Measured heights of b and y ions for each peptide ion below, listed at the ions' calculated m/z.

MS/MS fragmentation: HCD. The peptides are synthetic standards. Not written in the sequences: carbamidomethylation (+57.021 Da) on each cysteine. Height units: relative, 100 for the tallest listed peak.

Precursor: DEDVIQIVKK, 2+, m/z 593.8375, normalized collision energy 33
	x=147.113 y=18 <y1>
	x=245.077 y=57 <b2>
	x=275.208 y=27 <y2>
	x=308.213 y=1 <y5^2>
	x=360.104 y=100 <b3>
	x=364.755 y=4 <y6^2>
	x=374.276 y=17 <y3>
	x=414.289 y=4 <y7^2>
	x=459.172 y=22 <b4>
	x=471.803 y=13 <y8^2>
	x=487.360 y=11 <y4>
	x=536.324 y=5 <y9^2>
	x=572.256 y=4 <b5>
	x=615.419 y=18 <y5>
	x=700.315 y=3 <b6>
	x=728.503 y=32 <y6>
	x=813.399 y=2 <b7>
	x=827.571 y=9 <y7>
	x=912.467 y=1 <b8>
	x=942.598 y=18 <y8>

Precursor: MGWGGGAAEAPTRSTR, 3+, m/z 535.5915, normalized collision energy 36
	x=175.119 y=9 <y1>
	x=189.069 y=4 <b2>
	x=276.167 y=1 <y2>
	x=359.204 y=3 <y6^2>
	x=363.199 y=2 <y3>
	x=375.149 y=2 <b3>
	x=394.722 y=18 <y7^2>
	x=432.170 y=3 <b4>
	x=459.244 y=3 <y8^2>
	x=494.762 y=6 <y9^2>
	x=530.281 y=5 <y10^2>
	x=558.791 y=11 <y11^2>
	x=587.302 y=27 <y12^2>
	x=615.813 y=100 <y13^2>
	x=708.853 y=12 <y14^2>
	x=717.400 y=2 <y6>
	x=737.363 y=39 <y15^2>
	x=788.437 y=2 <y7>
	x=917.480 y=1 <y8>

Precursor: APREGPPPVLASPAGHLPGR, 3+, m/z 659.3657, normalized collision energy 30
	x=169.097 y=27 <b2>
	x=175.119 y=31 <y1>
	x=304.661 y=12 <b6^2>
	x=353.188 y=30 <b7^2>
	x=401.714 y=41 <b8^2>
	x=402.727 y=48 <y8^2>
	x=446.243 y=27 <y9^2>
	x=451.248 y=41 <b9^2>
	x=507.790 y=25 <b10^2>
	x=538.304 y=24 <y11^2>
	x=543.309 y=12 <b11^2>
	x=586.825 y=16 <b12^2>
	x=608.315 y=10 <b6>
	x=636.358 y=15 <y6>
	x=636.365 y=15 <y13^2>
	x=804.448 y=85 <y8>
	x=891.480 y=31 <y9>
	x=901.489 y=27 <b9>
	x=962.517 y=30 <y10>
	x=1075.601 y=100 <y11>

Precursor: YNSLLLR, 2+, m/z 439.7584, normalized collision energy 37
	x=175.119 y=69 <y1>
	x=278.114 y=18 <b2>
	x=288.203 y=28 <y2>
	x=365.146 y=3 <b3>
	x=401.287 y=62 <y3>
	x=514.371 y=27 <y4>
	x=601.403 y=100 <y5>
	x=715.446 y=69 <y6>

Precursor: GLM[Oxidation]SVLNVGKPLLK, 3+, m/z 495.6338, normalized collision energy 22
	x=147.113 y=2 <y1>
	x=171.113 y=17 <b2>
	x=260.197 y=1 <y2>
	x=318.148 y=4 <b3>
	x=328.229 y=1 <y6^2>
	x=377.763 y=1 <y7^2>
	x=405.180 y=1 <b4>
	x=434.784 y=2 <y8^2>
	x=470.334 y=3 <y4>
	x=491.326 y=12 <y9^2>
	x=504.249 y=1 <b5>
	x=540.861 y=6 <y10^2>
	x=584.377 y=47 <y11^2>
	x=598.429 y=1 <y5>
	x=617.333 y=1 <b6>
	x=655.450 y=5 <y6>
	x=657.894 y=100 <y12^2>
	x=731.376 y=1 <b7>
	x=754.519 y=1 <y7>
	x=868.561 y=2 <y8>
	x=981.646 y=2 <y9>
	x=1080.714 y=1 <y10>

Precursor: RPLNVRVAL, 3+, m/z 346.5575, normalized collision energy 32
	x=132.102 y=54 <y1>
	x=254.161 y=56 <b2>
	x=367.245 y=23 <b3>
	x=368.732 y=100 <b6^2>
	x=418.267 y=16 <b7^2>
	x=453.785 y=10 <b8^2>
	x=458.309 y=18 <y4>
	x=481.288 y=28 <b4>
	x=557.377 y=22 <y5>
	x=580.357 y=20 <b5>
	x=671.420 y=13 <y6>